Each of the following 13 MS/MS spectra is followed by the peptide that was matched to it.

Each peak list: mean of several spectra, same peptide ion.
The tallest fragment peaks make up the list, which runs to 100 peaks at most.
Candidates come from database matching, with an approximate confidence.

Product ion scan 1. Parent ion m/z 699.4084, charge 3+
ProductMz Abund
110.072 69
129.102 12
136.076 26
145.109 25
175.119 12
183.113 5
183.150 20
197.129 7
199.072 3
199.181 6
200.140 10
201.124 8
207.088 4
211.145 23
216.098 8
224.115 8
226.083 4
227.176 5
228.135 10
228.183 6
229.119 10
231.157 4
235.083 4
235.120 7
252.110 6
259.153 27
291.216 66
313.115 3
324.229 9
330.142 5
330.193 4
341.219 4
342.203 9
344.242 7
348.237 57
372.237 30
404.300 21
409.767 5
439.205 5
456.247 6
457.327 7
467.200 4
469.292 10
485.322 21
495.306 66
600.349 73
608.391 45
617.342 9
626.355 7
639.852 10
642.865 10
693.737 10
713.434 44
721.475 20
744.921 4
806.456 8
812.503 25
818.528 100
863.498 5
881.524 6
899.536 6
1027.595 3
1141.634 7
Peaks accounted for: immonium H (110.072) | whole tag (145.109) | internal PL-CO (183.150) | internal LI-CO (199.181) | internal ID-CO (201.124) | internal PL (211.145) | internal SQ (216.098) | internal NH-CO (224.115) | internal LI (227.176) | internal ID (229.119) | a1 (231.157) | internal HP (235.120) | internal NH (252.110) | b1 (259.153) | y1 (291.216) | internal PLL (324.229) | internal SQN (330.142) | internal LID (342.203) | a2 (344.242) | y2 (348.237) | b2 (372.237) | y6++ (409.767) | a3 (457.327) | internal SQNH (467.200) | b3 (485.322) | y3 (495.306) | b4 (600.349) | y4 (608.391) | b10++ (639.852) | y10++ (642.865) | prec-NH3+++ (693.737) | b5 (713.434) | y5 (721.475) | b12++ (744.921) | y13++ (806.456) | b6 (812.503) | y6 (818.528) | b7-H2O (881.524) | b7 (899.536) | b8 (1027.595) | b9 (1141.634)
First choice: (+144.10)-NLIDLVSQNHPLLFGK(+144.10)
Probability correct: 0.99
Share of listed intensity explained: 83%; Bond coverage: 15 of 15

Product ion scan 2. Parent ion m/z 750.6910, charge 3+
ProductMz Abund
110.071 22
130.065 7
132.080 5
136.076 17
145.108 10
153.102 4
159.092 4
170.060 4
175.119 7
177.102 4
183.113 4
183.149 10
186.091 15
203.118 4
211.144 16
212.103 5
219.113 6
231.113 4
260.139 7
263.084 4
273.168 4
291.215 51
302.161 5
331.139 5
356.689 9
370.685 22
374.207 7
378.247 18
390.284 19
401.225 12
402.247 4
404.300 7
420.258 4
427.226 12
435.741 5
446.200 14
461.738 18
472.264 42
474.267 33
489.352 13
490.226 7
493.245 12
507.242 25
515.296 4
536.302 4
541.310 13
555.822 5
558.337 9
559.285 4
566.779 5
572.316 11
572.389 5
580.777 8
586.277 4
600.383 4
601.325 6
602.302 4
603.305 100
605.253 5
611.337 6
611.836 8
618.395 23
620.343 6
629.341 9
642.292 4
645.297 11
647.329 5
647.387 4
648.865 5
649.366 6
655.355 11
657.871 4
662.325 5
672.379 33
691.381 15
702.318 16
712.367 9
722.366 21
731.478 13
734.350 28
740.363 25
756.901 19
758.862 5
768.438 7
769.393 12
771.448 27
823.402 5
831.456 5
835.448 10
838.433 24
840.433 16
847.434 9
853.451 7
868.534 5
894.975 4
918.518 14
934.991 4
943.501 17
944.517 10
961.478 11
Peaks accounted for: immonium H (110.071) | whole tag (145.108) | y1 (175.119) | b1 (273.168) | y5++ (302.161) | internal QAM (331.139) | b5++ (370.685) | b2 (401.225) | b6++ (427.226) | b3 (472.264) | y4 (474.267) | b7++ (507.242) | b8++ (580.777) | b4-NH3 (586.277) | b4 (603.305) | b9++ (645.297) | b10++ (702.318) | a5 (712.367) | y6 (734.350) | b5 (740.363) | b11++ (758.862) | y7 (847.434) | b6 (853.451) | y8 (961.478)
First choice: (+144.10)-QQAMHLC(+57.02)FENLMEGIER
Probability correct: 0.99
Share of listed intensity explained: 37%; Bond coverage: 14 of 16

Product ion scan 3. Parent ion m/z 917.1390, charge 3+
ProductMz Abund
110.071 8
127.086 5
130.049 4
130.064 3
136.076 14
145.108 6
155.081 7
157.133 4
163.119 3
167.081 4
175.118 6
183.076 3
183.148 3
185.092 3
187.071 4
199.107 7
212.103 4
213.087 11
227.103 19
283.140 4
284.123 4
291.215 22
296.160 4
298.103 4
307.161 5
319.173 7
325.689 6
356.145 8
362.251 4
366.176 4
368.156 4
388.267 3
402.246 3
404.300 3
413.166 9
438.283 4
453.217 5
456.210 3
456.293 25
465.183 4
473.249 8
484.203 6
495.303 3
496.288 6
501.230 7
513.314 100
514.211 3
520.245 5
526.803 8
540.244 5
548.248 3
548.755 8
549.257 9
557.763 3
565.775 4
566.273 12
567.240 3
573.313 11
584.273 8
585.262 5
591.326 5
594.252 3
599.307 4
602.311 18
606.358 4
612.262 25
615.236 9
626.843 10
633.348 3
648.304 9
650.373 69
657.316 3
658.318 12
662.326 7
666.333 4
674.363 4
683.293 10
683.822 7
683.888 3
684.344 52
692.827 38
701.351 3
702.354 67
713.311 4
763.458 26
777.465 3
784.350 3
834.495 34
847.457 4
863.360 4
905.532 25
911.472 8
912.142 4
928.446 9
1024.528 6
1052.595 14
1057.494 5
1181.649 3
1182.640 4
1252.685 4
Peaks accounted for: immonium H (110.071) | internal PG-CO (127.086) | whole tag (145.108) | internal PG (155.081) | internal SP-H2O (167.081) | y1 (175.118) | internal SP (185.092) | internal EG (187.071) | internal TP (199.107) | internal PE (227.103) | internal PGQ (283.140) | b2 (319.173) | y6++ (325.689) | internal PEE (356.145) | internal PEEG (413.166) | y4-H2O (438.283) | internal QTPE (456.210) | y4 (456.293) | b4 (473.249) | internal PEEGA (484.203) | y5-NH3 (496.288) | y5 (513.314) | y10++ (526.803) | b5-NH3 (584.273) | y11++ (591.326) | internal PEEGAQ (612.262) | y12++ (626.843) | y6-NH3 (633.348) | y6 (650.373) | a6 (674.363) | b6-H2O (684.344) | b6 (702.354) | y7 (763.458) | y8 (834.495) | y9 (905.532) | y18++ (911.472) | b8 (928.446) | y20++ (1024.528) | y10 (1052.595) | b9 (1057.494) | y11 (1181.649) | y11 isotope (1182.640) | y12 (1252.685)
First choice: (+144.10)-SSPGQTPEEGAQALAEFAALHGPALR
Probability correct: 0.99
Share of listed intensity explained: 64%; Bond coverage: 15 of 25

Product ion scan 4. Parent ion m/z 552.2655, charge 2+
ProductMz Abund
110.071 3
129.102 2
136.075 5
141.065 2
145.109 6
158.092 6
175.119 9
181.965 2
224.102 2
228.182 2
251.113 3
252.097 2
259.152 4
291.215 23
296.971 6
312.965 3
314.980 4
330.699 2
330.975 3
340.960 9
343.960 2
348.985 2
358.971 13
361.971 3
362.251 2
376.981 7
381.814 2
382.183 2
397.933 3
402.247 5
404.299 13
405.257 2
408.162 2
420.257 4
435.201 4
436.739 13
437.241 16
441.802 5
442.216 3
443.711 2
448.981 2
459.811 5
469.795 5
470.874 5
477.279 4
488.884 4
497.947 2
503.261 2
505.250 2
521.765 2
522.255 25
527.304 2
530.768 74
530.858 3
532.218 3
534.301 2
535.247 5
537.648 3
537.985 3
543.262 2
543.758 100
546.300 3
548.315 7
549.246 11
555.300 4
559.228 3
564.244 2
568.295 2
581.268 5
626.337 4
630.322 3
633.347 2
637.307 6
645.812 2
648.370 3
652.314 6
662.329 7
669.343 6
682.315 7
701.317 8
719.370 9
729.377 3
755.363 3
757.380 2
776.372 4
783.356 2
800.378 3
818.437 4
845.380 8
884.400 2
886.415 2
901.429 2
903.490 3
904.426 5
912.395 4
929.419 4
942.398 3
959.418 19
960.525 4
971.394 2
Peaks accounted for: immonium Y (136.075) | whole tag (145.109) | y1-NH3 (158.092) | y1 (175.119) | b1 (259.152) | b3-H2O (505.250) | prec-H2O++ (543.262) | prec-NH3++ (543.758) | y4-NH3 (564.244) | y4 (581.268) | b4 (637.307) | y5 (682.315) | b5 (800.378) | y6 (845.380) | a6 (901.429) | b6-NH3 (912.395) | b6 (929.419)
First choice: (+144.10)-NYTNYER
Probability correct: 0.99
Share of listed intensity explained: 27%; Bond coverage: 6 of 6

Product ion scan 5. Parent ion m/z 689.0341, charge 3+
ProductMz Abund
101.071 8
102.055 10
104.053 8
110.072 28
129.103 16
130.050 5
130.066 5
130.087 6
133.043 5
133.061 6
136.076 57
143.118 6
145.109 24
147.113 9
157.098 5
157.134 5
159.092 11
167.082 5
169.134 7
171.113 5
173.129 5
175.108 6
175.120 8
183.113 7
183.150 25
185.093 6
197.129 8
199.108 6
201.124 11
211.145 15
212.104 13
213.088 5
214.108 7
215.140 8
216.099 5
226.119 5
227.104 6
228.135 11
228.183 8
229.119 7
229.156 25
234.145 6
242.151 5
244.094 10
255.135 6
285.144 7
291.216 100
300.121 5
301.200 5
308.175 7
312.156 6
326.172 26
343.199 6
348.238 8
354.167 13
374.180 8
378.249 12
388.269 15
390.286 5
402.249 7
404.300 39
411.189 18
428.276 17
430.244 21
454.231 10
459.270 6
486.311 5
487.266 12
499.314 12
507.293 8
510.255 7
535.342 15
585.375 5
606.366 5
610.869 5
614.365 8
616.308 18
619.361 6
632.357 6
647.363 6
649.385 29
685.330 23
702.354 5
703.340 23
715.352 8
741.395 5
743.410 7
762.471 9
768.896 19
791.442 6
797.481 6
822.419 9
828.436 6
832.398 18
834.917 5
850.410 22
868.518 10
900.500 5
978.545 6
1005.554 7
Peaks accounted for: immonium E (102.055) | immonium M (104.053) | whole tag (145.109) | y1 (291.216) | internal PLD (326.172) | y2 (404.300) | y3 (535.342) | y4-NH3 (632.357) | y4 (649.385) | b5-NH3 (685.330) | b5 (702.354) | y5 (762.471) | b6-NH3 (832.398)
First choice: (+144.10)-NNLESFPLDELNMLK(+144.10)
Probability correct: 0.90
Share of listed intensity explained: 27%; Bond coverage: 6 of 14

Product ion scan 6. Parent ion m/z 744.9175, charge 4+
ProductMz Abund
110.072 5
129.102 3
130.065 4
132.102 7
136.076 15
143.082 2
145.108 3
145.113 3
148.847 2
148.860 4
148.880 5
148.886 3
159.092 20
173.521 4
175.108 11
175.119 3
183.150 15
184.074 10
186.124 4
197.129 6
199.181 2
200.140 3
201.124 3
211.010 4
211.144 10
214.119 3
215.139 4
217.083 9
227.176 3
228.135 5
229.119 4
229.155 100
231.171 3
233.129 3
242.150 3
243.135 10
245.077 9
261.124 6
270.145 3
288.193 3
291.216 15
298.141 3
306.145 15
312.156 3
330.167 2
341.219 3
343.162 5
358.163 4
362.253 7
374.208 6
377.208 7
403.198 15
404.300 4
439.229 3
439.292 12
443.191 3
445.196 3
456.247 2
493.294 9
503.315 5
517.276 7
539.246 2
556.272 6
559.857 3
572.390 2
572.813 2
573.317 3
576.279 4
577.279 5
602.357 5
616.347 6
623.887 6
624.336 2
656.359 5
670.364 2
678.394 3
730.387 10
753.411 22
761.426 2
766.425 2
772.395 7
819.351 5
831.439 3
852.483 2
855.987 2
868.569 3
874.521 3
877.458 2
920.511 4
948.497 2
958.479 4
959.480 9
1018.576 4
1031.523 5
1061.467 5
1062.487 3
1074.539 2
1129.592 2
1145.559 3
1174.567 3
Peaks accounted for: immonium Y (136.076) | whole tag (145.108) | y1 (291.216) | y2 (362.253) | y5++ (377.208) | y3 (493.294) | b4 (517.276) | b5 (616.347) | y4 (656.359) | internal LYK(+144.10)E (678.394) | b6 (730.387) | y5 (753.411) | y6 (852.483) | b13++ (855.987) | b7 (877.458) | b14++ (920.511) | b8 (948.497) | b16-H2O++ (1018.576) | b9-H2O (1031.523)
First choice: (+144.10)-TAEAVNFATLLYK(+144.10)ELTAVPYMAK(+144.10)
Probability correct: 0.99
Share of listed intensity explained: 21%; Bond coverage: 13 of 22

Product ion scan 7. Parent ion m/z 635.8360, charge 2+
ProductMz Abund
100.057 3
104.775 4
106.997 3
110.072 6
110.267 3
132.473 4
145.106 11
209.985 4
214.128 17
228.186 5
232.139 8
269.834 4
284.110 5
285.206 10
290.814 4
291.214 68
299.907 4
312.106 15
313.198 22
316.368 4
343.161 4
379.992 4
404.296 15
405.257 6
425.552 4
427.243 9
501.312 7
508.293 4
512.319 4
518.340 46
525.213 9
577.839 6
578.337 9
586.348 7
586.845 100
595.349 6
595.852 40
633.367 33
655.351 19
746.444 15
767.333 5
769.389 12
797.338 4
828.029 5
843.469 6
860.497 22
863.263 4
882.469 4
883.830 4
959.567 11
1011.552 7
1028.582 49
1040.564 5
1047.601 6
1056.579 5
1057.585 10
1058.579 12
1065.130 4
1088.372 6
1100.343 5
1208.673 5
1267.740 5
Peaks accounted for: whole tag (145.106) | a1 (284.110) | y1 (291.214) | b1 (312.106) | b2-H3PO4 (313.198) | internal NLD (343.161) | y2 (404.296) | b3-H3PO4 (427.243) | y3-NH3 (501.312) | y3 (518.340) | b3 (525.213) | prec-H3PO4++ (586.845) | y4 (633.367) | b5-H3PO4 (655.351) | y5 (746.444) | b6-H3PO4 (769.389) | y6-NH3 (843.469) | y6 (860.497) | b7-H3PO4 (882.469) | y7 (959.567)
First choice: (+144.10)-S(+79.97)VNLDNIK(+144.10)
Probability correct: 0.99
Share of listed intensity explained: 58%; Bond coverage: 7 of 7

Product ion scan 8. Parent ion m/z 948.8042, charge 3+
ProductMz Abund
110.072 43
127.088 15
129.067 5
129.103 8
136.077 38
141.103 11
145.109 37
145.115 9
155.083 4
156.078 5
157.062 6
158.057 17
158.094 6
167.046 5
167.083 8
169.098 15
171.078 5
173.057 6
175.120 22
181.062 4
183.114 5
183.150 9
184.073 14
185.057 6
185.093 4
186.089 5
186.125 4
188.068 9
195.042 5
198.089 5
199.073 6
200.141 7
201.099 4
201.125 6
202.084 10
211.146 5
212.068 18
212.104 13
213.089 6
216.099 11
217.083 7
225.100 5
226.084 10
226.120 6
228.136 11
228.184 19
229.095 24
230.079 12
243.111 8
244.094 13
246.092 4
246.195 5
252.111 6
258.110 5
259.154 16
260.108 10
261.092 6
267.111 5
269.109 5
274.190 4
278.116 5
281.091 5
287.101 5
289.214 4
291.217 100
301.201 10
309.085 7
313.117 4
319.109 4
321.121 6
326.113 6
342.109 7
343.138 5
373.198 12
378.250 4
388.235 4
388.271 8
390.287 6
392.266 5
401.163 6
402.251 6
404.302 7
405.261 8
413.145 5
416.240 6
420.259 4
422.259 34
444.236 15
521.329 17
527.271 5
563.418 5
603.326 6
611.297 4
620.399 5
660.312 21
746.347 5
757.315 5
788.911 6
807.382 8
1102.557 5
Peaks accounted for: whole tag (145.109) | b1 (259.154) | y1-NH3 (274.190) | y1 (291.217) | internal NNN (343.138) | b2 (373.198) | a3 (416.240) | y2 (422.259) | b3 (444.236) | y3 (521.329) | b4-H2O (527.271) | internal DTK(+144.10)N (603.326) | y4 (620.399) | b5 (660.312) | b6 (807.382)
First choice: (+144.10)-NNATDFIDTK(+144.10)NDNNNNMVVMK(+144.10)
Probability correct: 0.90
Share of listed intensity explained: 29%; Bond coverage: 9 of 20

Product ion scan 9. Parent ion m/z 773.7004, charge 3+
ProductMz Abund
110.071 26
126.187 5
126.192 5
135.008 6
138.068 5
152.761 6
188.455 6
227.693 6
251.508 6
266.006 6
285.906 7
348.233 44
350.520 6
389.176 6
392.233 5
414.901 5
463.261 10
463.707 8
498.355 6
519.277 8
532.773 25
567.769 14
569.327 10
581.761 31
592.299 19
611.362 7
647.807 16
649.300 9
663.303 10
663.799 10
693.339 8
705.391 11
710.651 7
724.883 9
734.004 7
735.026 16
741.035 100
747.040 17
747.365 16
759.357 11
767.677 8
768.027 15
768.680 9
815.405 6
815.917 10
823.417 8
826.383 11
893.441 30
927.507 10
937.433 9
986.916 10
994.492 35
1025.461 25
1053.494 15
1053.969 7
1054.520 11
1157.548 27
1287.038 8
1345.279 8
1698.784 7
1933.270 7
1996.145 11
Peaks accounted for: immonium H (110.071) | y2 (348.233) | y3 (463.261) | b6++ (463.707) | b8-H3PO4++ (532.773) | b4-H3PO4 (569.327) | b8++ (581.761) | y4 (592.299) | y10++ (647.807) | b9++ (663.303) | b9++ isotope (663.799) | b11-H3PO4++ (693.339) | y5 (705.391) | prec-H3PO4+++ (741.035) | prec-H2O+++ (767.677) | prec-NH3+++ (768.027) | b13-H3PO4++ (815.405) | b13-H3PO4++ isotope (815.917) | y7 (893.441) | b15-H3PO4++ (937.433) | y8 (994.492) | b7 (1025.461) | y9 (1157.548)
First choice: (+144.10)-RGQT(+79.97)C(+57.02)VVHYTGMLEDGK(+144.10)
Probability correct: 0.99
Share of listed intensity explained: 60%; Bond coverage: 9 of 16

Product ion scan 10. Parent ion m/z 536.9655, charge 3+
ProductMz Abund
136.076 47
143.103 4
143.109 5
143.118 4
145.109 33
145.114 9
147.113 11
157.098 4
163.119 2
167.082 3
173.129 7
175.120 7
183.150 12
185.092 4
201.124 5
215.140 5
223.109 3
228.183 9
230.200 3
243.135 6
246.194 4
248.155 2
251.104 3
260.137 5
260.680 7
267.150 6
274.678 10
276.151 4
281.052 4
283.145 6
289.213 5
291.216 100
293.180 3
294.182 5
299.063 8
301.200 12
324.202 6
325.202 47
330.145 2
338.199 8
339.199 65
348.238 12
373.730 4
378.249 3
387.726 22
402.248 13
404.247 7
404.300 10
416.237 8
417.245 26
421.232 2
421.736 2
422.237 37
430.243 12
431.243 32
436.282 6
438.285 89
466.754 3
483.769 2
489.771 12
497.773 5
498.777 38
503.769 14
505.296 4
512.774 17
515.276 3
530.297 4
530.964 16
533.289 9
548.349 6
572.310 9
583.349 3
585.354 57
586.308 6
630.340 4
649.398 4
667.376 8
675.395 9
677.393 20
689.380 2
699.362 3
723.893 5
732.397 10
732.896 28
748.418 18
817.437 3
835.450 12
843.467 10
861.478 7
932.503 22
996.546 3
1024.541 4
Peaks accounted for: immonium Y (136.076) | whole tag (145.109) | internal PS-CO (157.098) | internal PS-H2O (167.082) | internal PS (185.092) | internal SY-CO (223.109) | a1 (248.155) | internal SY (251.104) | b2++ (274.678) | b1 (276.151) | y1 (291.216) | y3++ (293.180) | b3++ (339.199) | b4++ (387.726) | internal K(+144.10)E (402.248) | b5-H2O++ (422.237) | b5++ (431.243) | y2 (438.285) | y6++ (466.754) | b6-H2O++ (503.769) | b6++ (512.774) | prec-H2O+++ (530.964) | b2 (548.349) | y3 (585.354) | b7++ (586.308) | a3 (649.398) | y8++ (667.376) | b3 (677.393) | y4 (748.418) | y5-H2O (817.437) | y5 (835.450) | b5-H2O (843.467) | b5 (861.478) | y6 (932.503) | a6 (996.546) | b6 (1024.541)
First choice: (+144.10)-MK(+144.10)EPSYFFK(+144.10)
Probability correct: 0.99
Share of listed intensity explained: 61%; Bond coverage: 8 of 8

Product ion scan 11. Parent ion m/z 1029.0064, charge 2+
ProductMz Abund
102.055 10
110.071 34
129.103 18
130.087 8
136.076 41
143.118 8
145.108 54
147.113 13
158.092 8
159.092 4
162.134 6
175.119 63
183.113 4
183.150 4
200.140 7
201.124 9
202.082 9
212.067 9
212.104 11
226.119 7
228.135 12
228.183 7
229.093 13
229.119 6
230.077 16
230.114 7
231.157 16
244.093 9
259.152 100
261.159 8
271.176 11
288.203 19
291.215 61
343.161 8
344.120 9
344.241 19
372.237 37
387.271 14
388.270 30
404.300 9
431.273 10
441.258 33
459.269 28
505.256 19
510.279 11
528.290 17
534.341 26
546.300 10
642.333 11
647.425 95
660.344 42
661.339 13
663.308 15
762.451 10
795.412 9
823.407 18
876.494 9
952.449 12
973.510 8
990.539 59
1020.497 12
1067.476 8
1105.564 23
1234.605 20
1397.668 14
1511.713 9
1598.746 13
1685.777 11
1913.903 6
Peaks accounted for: immonium E (102.055) | immonium Y (136.076) | whole tag (145.108) | y1-NH3 (158.092) | y1 (175.119) | internal LS-H2O (183.113) | internal LS (201.124) | internal SN (202.082) | internal NN (229.093) | internal DI (229.119) | internal DN (230.077) | a1 (231.157) | b1 (259.152) | internal IF (261.159) | y2-NH3 (271.176) | y2 (288.203) | internal NDI (343.161) | internal DNN (344.120) | a2 (344.241) | b2 (372.237) | y3 (387.271) | a3 (431.273) | b3-H2O (441.258) | b3 (459.269) | b4-H2O (528.290) | y4 (534.341) | b4 (546.300) | b5-H2O (642.333) | y5 (647.425) | b5 (660.344) | b5 isotope (661.339) | y6 (762.451) | a6 (795.412) | b6 (823.407) | y7 (876.494) | b7 (952.449) | y8-NH3 (973.510) | y8 (990.539) | prec-NH3++ (1020.497) | b8 (1067.476) | y9 (1105.564) | y10 (1234.605) | y11 (1397.668) | y12 (1511.713) | y13 (1598.746) | y14 (1685.777)
First choice: (+144.10)-NLSSNYEDNNDIFVLR
Probability correct: 0.99
Share of listed intensity explained: 76%; Bond coverage: 15 of 15

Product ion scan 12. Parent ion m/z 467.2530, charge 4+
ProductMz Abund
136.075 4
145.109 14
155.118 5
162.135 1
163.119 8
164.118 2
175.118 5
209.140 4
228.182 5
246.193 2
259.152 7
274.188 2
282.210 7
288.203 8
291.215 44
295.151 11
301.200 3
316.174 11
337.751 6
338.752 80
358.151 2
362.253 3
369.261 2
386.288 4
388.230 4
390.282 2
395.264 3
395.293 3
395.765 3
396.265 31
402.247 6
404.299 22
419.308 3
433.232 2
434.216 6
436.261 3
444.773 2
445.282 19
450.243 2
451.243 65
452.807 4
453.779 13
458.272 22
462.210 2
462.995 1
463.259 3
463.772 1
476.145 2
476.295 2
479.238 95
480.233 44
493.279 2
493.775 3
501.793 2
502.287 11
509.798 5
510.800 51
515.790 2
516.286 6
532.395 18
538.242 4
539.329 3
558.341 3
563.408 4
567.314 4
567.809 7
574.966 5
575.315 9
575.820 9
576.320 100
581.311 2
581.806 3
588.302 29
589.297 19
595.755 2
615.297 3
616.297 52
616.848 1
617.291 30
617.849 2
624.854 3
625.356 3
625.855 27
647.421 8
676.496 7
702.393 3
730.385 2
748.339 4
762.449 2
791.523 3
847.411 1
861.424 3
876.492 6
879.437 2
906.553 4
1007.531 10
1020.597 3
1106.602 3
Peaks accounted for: immonium Y (136.075) | whole tag (145.109) | b1 (259.152) | y1-NH3 (274.188) | y1 (291.215) | b2 (316.174) | y3++ (338.752) | internal GYH (358.151) | y2-H2O (386.288) | internal DK(+144.10) (388.230) | y4++ (396.265) | y2 (404.299) | y5-H2O++ (444.773) | a3 (451.243) | y5++ (453.779) | b3-NH3 (462.210) | prec-NH3++++ (462.995) | y9+++ (463.259) | internal MNDD (476.145) | b3 (479.238) | y6-H2O++ (501.793) | y6-NH3++ (502.287) | y6++ (510.800) | b8++ (538.242) | y7-H2O++ (567.314) | y7-NH3++ (567.809) | y7++ (576.320) | a4 (588.302) | a4 isotope (589.297) | b9++ (595.755) | b4 (616.297) | y8-H2O++ (616.848) | b4 isotope (617.291) | y8++ (625.855) | y3 (676.496) | y4 (791.523) | y5 (906.553) | y6 (1020.597)
First choice: (+144.10)-NGYHVMNDDK(+144.10)LK(+144.10)
Probability correct: 0.99
Share of listed intensity explained: 70%; Bond coverage: 11 of 11

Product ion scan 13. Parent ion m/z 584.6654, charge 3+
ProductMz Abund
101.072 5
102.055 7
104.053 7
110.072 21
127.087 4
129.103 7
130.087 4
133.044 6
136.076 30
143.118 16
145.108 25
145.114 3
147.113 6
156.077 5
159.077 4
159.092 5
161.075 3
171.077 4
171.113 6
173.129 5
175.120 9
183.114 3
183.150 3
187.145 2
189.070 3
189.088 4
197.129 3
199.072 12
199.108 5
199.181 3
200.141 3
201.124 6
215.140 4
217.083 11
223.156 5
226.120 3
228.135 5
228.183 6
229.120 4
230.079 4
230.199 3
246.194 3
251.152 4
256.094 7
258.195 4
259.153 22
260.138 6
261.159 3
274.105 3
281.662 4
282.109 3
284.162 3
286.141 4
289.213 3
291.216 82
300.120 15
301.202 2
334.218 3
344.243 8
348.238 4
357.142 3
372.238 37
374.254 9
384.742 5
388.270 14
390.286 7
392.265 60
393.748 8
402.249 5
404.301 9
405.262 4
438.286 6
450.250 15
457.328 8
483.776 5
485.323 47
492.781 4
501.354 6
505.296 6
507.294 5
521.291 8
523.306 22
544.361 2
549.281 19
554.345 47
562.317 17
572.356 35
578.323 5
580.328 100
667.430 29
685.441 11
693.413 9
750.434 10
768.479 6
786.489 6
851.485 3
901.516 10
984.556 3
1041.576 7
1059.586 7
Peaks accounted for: immonium M (104.053) | internal GI-CO (143.118) | whole tag (145.108) | internal TG (159.077) | internal GM-CO (161.075) | internal GI (171.113) | internal LS-CO (173.129) | internal LS-H2O (183.114) | internal IT-CO (187.145) | internal GM (189.070) | internal TD-CO (189.088) | internal IT-H2O (197.129) | internal TD-H2O (199.072) | internal LS (201.124) | internal IT (215.140) | internal TD (217.083) | internal GIG (228.135) | internal DTG-H2O (256.094) | b1 (259.153) | internal DTG (274.105) | y4-H2O++ (281.662) | y1 (291.216) | a2 (344.243) | b2 (372.238) | y2-H2O (374.254) | y2 (392.265) | a3 (457.328) | b3 (485.323) | y3-H2O (505.296) | y3 (523.306) | a4 (544.361) | b4-H2O (554.345) | y4-H2O (562.317) | b4 (572.356) | y4 (580.328) | b5-H2O (667.430) | b5 (685.441) | y5 (693.413) | y6 (750.434) | b6-H2O (768.479) | b6 (786.489) | y7 (851.485) | b7 (901.516) | b8-H2O (984.556) | b9-H2O (1041.576) | b9 (1059.586)
First choice: (+144.10)-NILSITDTGIGMTK(+144.10)
Probability correct: 0.99
Share of listed intensity explained: 69%; Bond coverage: 13 of 13

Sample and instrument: The sample under study is from Plasmodium falciparum. Fragmentation: HCD.